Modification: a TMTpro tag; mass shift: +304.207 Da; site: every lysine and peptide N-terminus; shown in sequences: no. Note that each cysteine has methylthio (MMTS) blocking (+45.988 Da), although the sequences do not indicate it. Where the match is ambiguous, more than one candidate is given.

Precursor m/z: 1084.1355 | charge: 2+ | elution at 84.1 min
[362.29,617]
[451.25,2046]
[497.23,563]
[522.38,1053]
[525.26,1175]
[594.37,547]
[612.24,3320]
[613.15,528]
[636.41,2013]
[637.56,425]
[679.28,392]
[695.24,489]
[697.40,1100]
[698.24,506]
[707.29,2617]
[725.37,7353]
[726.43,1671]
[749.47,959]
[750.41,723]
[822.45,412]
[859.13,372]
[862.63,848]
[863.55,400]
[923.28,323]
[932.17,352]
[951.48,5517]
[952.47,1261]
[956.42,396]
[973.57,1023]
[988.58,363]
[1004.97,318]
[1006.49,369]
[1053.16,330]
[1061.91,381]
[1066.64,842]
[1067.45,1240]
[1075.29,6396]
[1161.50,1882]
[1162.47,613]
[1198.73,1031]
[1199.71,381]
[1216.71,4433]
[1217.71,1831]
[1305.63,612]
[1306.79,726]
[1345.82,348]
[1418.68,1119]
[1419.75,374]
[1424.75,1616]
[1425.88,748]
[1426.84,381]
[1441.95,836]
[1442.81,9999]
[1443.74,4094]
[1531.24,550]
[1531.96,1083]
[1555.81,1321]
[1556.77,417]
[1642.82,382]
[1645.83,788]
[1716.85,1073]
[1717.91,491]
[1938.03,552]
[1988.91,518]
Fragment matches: nothing assigned
Match: unassigned

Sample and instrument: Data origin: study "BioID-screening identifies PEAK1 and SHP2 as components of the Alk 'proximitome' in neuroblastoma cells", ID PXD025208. This sample is of Homo sapiens origin. Experimental condition: strain: neuroblastoma cell line expressing inducible ALK-BirA*; material: cells; extract: streptavidin pull-down of biotinylated proteins. Proteins were digested with trypsin. Peptides were fragmented with CID and the spectra were recorded on Orbitrap Fusion Lumos. Expect fragment mass errors of up to 0.5 m/z.